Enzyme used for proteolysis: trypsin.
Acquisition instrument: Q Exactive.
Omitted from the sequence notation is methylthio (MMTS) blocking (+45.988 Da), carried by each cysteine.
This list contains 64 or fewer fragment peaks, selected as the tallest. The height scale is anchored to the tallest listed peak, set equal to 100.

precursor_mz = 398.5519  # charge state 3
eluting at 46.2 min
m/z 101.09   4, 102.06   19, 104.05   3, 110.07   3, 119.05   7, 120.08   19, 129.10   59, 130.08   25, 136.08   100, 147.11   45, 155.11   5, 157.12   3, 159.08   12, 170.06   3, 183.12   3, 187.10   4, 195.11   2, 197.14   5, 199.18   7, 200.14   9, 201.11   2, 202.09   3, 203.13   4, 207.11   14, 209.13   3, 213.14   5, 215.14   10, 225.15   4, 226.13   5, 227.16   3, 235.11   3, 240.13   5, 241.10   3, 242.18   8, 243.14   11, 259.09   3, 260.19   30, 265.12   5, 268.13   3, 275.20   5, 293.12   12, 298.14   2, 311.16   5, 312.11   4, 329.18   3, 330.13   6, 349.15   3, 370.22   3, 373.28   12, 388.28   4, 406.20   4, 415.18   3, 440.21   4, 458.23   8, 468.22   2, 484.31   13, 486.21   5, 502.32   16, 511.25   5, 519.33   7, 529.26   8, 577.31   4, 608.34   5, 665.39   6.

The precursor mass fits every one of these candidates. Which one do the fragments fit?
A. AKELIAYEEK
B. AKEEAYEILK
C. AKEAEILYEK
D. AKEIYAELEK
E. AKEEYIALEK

B, that is, AKEEAYEILK. b and y ions matched: 3 for A, 9 for B, 5 for C, 3 for D and 4 for E.

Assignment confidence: 99%
Fragment matches: 102.06: immonium E | 129.10: y1-H2O+ | 136.08: immonium Y | 147.11: y1+ | 183.12: b2-NH3+ | 200.14: b2+ | 207.11: int. AY-CO | 235.11: int. AY | 260.19: y2+ | 265.12: int. YE-CO | 293.12: int. YE | 329.18: b3+ | 373.28: y3+ | 440.21: b4-H2O+ | 458.23: b4+ | 484.31: y4-H2O+ | 502.32: y4+ | 511.25: b5-H2O+ | 529.26: b5+ | 665.39: y5+